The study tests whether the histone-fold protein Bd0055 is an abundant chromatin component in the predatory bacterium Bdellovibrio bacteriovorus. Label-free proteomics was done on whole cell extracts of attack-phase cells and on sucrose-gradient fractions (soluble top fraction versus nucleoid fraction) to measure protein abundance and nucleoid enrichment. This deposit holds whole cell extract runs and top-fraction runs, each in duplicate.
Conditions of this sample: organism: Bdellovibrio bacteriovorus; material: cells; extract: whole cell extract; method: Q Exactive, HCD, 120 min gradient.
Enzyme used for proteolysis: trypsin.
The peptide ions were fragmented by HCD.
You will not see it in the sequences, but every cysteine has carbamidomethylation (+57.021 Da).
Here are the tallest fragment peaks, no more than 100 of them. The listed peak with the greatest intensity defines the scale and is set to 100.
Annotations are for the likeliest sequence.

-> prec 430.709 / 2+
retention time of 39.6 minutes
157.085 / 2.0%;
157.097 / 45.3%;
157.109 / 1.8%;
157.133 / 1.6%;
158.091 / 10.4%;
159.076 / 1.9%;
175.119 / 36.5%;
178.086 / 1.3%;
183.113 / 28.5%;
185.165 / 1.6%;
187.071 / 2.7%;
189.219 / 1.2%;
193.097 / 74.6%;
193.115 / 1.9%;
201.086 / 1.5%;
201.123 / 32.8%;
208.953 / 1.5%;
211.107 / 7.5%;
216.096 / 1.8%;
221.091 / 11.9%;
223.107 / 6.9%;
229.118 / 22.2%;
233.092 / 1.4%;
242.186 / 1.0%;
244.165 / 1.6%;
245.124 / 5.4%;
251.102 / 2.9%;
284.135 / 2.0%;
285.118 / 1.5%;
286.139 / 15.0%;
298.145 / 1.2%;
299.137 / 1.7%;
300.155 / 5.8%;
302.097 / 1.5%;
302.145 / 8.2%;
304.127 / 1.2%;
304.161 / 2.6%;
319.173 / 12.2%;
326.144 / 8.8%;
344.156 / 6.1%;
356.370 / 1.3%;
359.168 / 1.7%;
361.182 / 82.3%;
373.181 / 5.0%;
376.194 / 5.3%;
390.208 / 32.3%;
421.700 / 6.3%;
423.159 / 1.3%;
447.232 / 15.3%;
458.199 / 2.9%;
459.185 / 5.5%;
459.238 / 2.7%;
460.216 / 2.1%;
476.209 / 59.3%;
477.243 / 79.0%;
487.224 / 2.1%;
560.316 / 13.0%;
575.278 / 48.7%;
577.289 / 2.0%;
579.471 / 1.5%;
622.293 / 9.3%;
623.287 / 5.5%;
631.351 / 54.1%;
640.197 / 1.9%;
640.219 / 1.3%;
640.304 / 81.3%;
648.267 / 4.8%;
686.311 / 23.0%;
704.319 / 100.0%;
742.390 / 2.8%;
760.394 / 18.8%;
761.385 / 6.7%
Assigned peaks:
- y1 +R, 175.119
- y2 +E, 304.161
- y3 +G, 361.182
- y4 +D, 476.209
- y5 +V, 575.278
- y6 +E, 704.319
- b2 +GV, 157.097
- b3 +E, 286.139
- y1-H2O, 157.109
- y1-NH3, 158.091
- y3-NH3, 344.156
- y4-H2O, 458.199
- y4-NH3, 459.185
- p-H2O^2+, 421.700
- int. GE-CO, 159.076
- int. GE, 187.071
- int. DGE, 302.097
Best candidate: GVEVDGER - confident, 99%
Modifications: none
Calculated mass: 859.4036 Da
Bond coverage: 6 of 7
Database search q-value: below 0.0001
Precursor neutral mass: 859.403 Da
Probably mixed in: VEALANSR (2+, m/z 430.23): b2 229.118, b3 300.155, y3 376.194, y4 447.232, y5 560.316, y6 631.351, y7 760.394